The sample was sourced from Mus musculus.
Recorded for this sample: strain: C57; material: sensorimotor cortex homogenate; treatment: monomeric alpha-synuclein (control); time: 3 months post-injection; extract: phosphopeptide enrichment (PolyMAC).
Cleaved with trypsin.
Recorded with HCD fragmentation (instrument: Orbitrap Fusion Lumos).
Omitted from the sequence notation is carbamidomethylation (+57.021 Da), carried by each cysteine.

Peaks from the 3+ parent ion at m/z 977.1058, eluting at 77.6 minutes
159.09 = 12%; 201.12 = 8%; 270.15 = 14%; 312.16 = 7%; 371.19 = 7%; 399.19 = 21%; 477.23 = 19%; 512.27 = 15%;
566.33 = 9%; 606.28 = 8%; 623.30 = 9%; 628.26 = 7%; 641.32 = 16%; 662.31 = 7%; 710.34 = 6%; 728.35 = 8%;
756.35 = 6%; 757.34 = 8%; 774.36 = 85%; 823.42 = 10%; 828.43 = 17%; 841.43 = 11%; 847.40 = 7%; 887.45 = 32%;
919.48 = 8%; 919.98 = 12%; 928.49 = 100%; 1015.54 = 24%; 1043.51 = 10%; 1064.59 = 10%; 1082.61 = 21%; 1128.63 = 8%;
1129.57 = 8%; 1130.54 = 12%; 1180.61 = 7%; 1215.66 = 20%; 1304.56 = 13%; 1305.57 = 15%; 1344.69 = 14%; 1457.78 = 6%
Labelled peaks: 159.09 (imm(W)), 201.12 (y(2)-NH3), 1304.56 (b(11)), 1305.57 (y(21)-NH3++)
Top candidate: SSQSERELEEEWVIVS[+79.9663]DEEIQEAK (0.55); alternatively another sequence or form (0.45)
Observed mass: 2928.296 Da